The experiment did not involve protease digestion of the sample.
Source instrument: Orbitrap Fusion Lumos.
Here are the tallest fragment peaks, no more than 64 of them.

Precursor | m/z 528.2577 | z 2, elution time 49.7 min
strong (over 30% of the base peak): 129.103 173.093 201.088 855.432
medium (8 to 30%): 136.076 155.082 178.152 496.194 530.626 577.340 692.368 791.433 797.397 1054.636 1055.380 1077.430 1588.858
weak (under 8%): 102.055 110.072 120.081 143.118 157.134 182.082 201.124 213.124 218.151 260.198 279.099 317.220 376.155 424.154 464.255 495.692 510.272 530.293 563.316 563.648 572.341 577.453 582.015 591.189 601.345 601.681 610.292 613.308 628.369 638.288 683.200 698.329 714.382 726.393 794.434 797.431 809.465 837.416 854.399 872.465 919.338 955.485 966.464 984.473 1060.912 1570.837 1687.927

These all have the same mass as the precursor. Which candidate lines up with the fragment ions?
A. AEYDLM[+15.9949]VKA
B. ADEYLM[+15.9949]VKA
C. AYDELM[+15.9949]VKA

A = AEYDLM[+15.9949]VKA. Compare the matched b and y ions: 9 for A, 6 for B and 6 for C.

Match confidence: 99%
What each peak is: [(102.055, "Imm-E"), (136.076, "Imm-Y"), (173.093, "a2"), (201.088, "b2"), (201.124, "y2-NH3"), (218.151, "y2"), (279.099, "int. YD"), (317.220, "y3"), (376.155, "int. DLM[+15.9949]"), (464.255, "y4"), (577.340, "y5"), (628.369, "y6-CH4SO"), (692.368, "y6"), (791.433, "y7-CH4SO"), (837.416, "y7-H2O"), (855.432, "y7"), (966.464, "b8"), (984.473, "y8")]